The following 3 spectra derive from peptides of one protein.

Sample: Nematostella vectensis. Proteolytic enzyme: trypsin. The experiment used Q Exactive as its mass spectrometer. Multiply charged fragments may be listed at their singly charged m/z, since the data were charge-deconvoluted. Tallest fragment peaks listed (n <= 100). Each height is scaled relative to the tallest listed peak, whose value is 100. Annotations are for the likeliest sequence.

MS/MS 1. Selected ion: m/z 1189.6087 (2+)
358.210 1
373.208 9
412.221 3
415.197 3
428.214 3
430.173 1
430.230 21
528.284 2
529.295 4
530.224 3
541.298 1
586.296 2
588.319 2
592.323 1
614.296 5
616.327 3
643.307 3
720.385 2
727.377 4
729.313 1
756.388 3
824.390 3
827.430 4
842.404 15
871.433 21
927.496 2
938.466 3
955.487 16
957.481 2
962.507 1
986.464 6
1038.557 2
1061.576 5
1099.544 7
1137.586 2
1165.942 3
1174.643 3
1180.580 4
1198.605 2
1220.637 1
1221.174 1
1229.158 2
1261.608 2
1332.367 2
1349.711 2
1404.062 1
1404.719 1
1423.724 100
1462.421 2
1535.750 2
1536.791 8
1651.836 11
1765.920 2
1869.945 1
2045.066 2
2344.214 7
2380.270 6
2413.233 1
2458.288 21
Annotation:
m/z 358.210: y3
m/z 588.319: y5
m/z 871.433: y8
m/z 986.464: y9
m/z 1099.544: y10
m/z 1198.605: y11
m/z 1423.724: y13
m/z 1536.791: y14
m/z 1651.836: y15
m/z 428.214: b4
m/z 614.296: b5
m/z 727.377: b6
m/z 842.404: b7
m/z 955.487: b8
m/z 824.390: b7-H2O
m/z 938.466: b8-NH3
m/z 586.296: a5
m/z 927.496: a8
m/z 415.197: int(DWL)
m/z 430.173: int(QDW)
m/z 528.284: int(WLDI)
m/z 530.224: int(DWLD)
Peptide candidates:
* LAQDWLDIPQVLDPADMVNPK (prob. 99%)

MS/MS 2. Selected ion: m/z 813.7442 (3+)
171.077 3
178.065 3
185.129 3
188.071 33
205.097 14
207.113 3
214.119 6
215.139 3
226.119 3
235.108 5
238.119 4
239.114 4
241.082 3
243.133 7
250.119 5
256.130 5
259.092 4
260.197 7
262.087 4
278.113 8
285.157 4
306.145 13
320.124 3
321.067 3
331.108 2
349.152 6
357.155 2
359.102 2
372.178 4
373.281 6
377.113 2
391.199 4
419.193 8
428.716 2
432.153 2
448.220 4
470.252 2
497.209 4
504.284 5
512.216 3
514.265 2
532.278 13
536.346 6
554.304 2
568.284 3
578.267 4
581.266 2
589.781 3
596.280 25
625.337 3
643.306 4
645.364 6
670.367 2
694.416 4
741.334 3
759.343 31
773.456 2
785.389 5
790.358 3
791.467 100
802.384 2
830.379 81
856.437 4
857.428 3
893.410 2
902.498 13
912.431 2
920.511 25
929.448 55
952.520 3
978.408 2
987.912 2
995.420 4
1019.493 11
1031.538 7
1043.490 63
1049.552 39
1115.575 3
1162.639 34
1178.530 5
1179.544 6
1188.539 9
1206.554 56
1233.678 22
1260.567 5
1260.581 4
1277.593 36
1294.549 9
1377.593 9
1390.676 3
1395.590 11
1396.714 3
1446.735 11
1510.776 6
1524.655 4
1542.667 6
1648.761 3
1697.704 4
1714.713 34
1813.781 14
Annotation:
m/z 260.197: y2
m/z 373.281: y3
m/z 536.346: y4
m/z 694.416: y6
m/z 791.467: y7
m/z 920.511: y8
m/z 1049.552: y9
m/z 1162.639: y10
m/z 1233.678: y11
m/z 1510.776: y13
m/z 239.114: b2
m/z 497.209: b5
m/z 596.280: b6
m/z 759.343: b7
m/z 830.379: b8
m/z 929.448: b9
m/z 1043.490: b10
m/z 1206.554: b11
m/z 1277.593: b12
m/z 1390.676: b13
m/z 1648.761: b15
m/z 773.456: y7-H2O
m/z 902.498: y8-H2O
m/z 1031.538: y9-H2O
m/z 578.267: b6-H2O
m/z 741.334: b7-H2O
m/z 1188.539: b11-H2O
m/z 1260.567: b12-NH3
m/z 893.410: b17-NH3^2+
m/z 568.284: a6
m/z 802.384: a8
m/z 185.129: int(AL)
m/z 207.113: int(YA-CO)
m/z 214.119: int(NV)
m/z 215.139: int(LE-CO)
m/z 235.108: int(YA)
m/z 238.119: int(PGT-H2O)
m/z 241.082: int(EE-H2O)
m/z 243.133: int(LE)
m/z 250.119: int(NY-CO)
m/z 256.130: int(PGT)
m/z 259.092: int(EE)
m/z 278.113: int(NY)
m/z 285.157: int(AVN)
m/z 349.152: int(NYA)
m/z 372.178: int(LEE)
m/z 419.193: int(PGTY)
m/z 448.220: int(NVYA)
m/z 532.278: int(PGTYI)
m/z 645.364: int(PGTYIL)
Peptide candidates:
* HTGSNVYAVNYALEEPGTYILK (prob. 99%)

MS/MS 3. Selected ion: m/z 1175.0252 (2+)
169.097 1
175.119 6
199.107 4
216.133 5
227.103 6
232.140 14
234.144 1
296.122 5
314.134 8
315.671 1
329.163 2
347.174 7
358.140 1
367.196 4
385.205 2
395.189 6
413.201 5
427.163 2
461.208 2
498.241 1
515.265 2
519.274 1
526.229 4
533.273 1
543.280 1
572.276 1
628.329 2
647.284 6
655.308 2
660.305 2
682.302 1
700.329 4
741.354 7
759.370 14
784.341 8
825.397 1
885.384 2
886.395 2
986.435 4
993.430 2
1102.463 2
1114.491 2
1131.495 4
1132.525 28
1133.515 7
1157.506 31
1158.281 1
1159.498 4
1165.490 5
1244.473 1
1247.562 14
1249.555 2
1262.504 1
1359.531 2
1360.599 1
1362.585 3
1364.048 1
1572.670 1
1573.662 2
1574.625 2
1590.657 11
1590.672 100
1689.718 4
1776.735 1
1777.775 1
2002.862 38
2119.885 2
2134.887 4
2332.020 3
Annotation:
m/z 175.119: y1
m/z 232.140: y2
m/z 461.208: y4
m/z 647.284: y5
m/z 784.341: y6
m/z 885.384: y7
m/z 986.435: y8
m/z 1133.515: y9
m/z 1247.562: y10
m/z 1362.585: y11
m/z 1590.672: y13
m/z 1689.718: y14
m/z 1131.495: y19^2+
m/z 216.133: b2
m/z 347.174: b3
m/z 660.305: b6
m/z 759.370: b7
m/z 682.302: b12^2+
m/z 2002.862: b17
m/z 1572.670: y13-H2O
m/z 1573.662: y13-NH3
m/z 199.107: b2-NH3
m/z 329.163: b3-H2O
m/z 741.354: b7-H2O
m/z 993.430: b17-NH3^2+
m/z 227.103: int(PE)
m/z 296.122: int(PES-H2O)
m/z 314.134: int(PES)
m/z 358.140: int(MPE)
m/z 413.201: int(PESV)
Peptide candidates:
* SKMPESVPMDNFTTHWNDGR (prob. 99%)

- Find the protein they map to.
  Calponin-homology (CH) domain-containing protein (NEMVEDRAFT_v1g239614, A7RNL3).